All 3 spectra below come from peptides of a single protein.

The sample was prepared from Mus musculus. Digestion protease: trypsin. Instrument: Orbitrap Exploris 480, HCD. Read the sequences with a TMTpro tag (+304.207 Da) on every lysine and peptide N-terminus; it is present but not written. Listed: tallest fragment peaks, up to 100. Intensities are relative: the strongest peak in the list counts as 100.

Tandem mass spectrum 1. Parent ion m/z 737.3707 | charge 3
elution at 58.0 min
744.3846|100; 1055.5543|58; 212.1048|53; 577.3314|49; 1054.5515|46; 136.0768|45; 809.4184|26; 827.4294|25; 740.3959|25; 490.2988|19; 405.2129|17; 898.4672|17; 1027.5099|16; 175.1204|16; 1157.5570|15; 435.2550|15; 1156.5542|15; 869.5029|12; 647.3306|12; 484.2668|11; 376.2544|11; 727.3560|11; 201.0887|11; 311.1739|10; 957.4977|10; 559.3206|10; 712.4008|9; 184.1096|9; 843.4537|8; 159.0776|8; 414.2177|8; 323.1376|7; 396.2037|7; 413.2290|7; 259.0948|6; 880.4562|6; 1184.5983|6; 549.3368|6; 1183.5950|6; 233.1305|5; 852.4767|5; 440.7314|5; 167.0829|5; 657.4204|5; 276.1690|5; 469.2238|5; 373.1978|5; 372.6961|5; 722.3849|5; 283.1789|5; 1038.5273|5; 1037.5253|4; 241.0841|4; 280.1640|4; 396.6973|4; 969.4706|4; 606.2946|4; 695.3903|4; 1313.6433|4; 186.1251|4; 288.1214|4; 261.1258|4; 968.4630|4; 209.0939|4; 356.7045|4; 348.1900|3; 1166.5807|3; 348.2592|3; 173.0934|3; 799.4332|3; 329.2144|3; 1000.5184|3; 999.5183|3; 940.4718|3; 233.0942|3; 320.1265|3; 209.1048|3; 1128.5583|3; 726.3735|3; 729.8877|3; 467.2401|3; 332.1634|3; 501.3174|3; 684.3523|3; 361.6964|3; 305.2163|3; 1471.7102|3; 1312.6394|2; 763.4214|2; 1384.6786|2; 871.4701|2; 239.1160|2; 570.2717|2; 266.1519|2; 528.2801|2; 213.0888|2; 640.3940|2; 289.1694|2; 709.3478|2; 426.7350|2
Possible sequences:
#1 ANSYSAEEPNVPYAHTR: 99%
Identified fragments:
| m/z | ion |
|---|---|
| 136.08 | imm Y |
| 159.08 | internal-SA |
| 173.09 | internal-AE-CO |
| 175.12 | y1 |
| 184.11 | internal-PN-CO |
| 201.09 | internal-AE |
| 209.10 | internal-AH |
| 212.10 | internal-PN |
| 233.13 | internal-PY-CO |
| 239.12 | internal-HT |
| 241.08 | internal-EE-H2O |
| 259.09 | internal-EE |
| 261.13 | internal-PY |
| 276.17 | y2 |
| 288.12 | internal-SAE |
| 305.22 | tag ion |
| 311.17 | internal-PNV |
| 332.16 | internal-PYA |
| 348.26 | a1 |
| 372.70 | y6²⁺ |
| 376.25 | b1 |
| 396.20 | y3-NH3 |
| 413.23 | y3 |
| 467.24 | y4-NH3 |
| 469.22 | internal-PYAH |
| 484.27 | y4 |
| 490.30 | b2 |
| 549.34 | a3 |
| 559.32 | b3-H2O |
| 570.27 | internal-PYAHT |
| 577.33 | b3 |
| 647.33 | y5 |
| 712.40 | a4 |
| 722.38 | b4-H2O |
| 726.37 | y6-H2O |
| 727.36 | y6-NH3 |
| 740.40 | b4 |
| 744.38 | y6 |
| 799.43 | a5 |
| 809.42 | b5-H2O |
| 827.43 | b5 |
| 843.45 | y7 |
| 880.46 | b6-H2O |
| 898.47 | b6 |
| 940.47 | y8-NH3 |
| 957.50 | y8 |
| 999.52 | a7 |
| 1000.52 | a7+i |
| 1027.51 | b7 |
| 1037.53 | y9-NH3 |
| 1038.53 | y9-NH3+i |
| 1054.55 | y9 |
| 1055.55 | y9+i |
| 1128.56 | a8 |
| 1156.55 | b8 |
| 1157.56 | b8+i |
| 1183.60 | y10 |
| 1184.60 | y10+i |
| 1312.64 | y11 |
| 1313.64 | y11+i |

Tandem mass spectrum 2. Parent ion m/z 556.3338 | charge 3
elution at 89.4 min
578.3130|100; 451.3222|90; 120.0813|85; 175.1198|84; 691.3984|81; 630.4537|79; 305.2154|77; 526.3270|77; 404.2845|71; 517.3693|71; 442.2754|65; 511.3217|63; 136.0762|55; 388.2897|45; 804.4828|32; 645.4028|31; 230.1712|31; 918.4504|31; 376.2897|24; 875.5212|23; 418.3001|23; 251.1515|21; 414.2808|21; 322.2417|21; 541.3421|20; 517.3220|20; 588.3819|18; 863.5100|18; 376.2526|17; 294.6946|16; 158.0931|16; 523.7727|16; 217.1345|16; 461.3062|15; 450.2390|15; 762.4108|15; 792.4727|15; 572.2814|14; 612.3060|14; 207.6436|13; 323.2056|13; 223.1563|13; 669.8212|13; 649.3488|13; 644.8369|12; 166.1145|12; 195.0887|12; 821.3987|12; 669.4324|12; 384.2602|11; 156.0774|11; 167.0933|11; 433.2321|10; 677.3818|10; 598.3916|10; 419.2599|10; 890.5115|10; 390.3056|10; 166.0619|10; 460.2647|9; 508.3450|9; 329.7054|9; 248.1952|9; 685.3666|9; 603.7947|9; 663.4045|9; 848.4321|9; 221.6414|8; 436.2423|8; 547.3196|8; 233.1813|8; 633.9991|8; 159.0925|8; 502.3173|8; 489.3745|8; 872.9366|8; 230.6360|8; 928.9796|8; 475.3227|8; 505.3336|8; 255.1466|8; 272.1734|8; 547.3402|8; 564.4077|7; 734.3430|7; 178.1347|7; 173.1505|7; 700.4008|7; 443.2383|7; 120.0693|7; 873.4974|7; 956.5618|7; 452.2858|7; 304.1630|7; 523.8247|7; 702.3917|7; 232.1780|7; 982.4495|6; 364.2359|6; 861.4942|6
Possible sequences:
#1 ASDILAFGHK: 99%
Identified fragments:
| m/z | ion |
|---|---|
| 120.08 | imm F |
| 294.69 | y2²⁺ |
| 305.22 | tag ion |
| 323.21 | y3²⁺ |
| 376.25 | b1 |
| 451.32 | y1 |
| 578.31 | b3 |
| 588.38 | y2 |
| 645.40 | y3 |
| 663.40 | a4 |
| 691.40 | b4 |
| 792.47 | y4 |
| 804.48 | b5 |
| 863.51 | y5 |
| 875.52 | b6 |

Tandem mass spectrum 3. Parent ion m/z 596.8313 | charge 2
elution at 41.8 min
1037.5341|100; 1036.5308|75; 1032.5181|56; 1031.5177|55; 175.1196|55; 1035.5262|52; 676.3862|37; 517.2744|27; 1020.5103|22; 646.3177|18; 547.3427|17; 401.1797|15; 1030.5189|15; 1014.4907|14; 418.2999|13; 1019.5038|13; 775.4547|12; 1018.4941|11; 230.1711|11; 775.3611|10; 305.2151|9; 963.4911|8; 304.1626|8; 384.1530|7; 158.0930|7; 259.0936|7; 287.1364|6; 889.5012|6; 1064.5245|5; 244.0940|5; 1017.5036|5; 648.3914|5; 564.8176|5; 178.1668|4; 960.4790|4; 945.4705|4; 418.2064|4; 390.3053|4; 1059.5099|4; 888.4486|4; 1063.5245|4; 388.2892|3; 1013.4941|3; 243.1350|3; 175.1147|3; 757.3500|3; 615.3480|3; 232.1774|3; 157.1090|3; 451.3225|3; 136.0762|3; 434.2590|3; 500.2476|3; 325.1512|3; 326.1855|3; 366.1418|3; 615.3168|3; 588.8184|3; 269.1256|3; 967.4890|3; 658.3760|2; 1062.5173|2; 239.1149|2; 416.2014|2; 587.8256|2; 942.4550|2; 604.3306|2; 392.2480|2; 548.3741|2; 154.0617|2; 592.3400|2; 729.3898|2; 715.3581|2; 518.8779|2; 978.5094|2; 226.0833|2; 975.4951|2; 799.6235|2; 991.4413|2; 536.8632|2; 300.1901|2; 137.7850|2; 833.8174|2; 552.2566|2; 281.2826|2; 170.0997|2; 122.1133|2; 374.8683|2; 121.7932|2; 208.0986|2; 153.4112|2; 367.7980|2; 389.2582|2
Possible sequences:
#1 LEEVNER: 99%
Identified fragments:
| m/z | ion |
|---|---|
| 157.11 | y1-H2O |
| 158.09 | y1-NH3 |
| 175.12 | y1 |
| 287.14 | y2-NH3 |
| 304.16 | y2 |
| 305.22 | tag ion |
| 390.31 | a1 |
| 401.18 | y3-NH3 |
| 418.21 | y3 |
| 418.30 | b1 |
| 500.25 | y4-NH3 |
| 517.27 | y4 |
| 547.34 | b2 |
| 587.83 | prec-H2O²⁺ |
| 646.32 | y5 |
| 648.39 | a3 |
| 658.38 | b3-H2O |
| 676.39 | b3 |
| 757.35 | y6-H2O |
| 775.36 | y6 |
| 775.45 | b4 |
| 889.50 | b5 |

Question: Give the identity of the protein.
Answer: Transient receptor potential cation channel subfamily M member 3 (Trpm3, J9SQF3).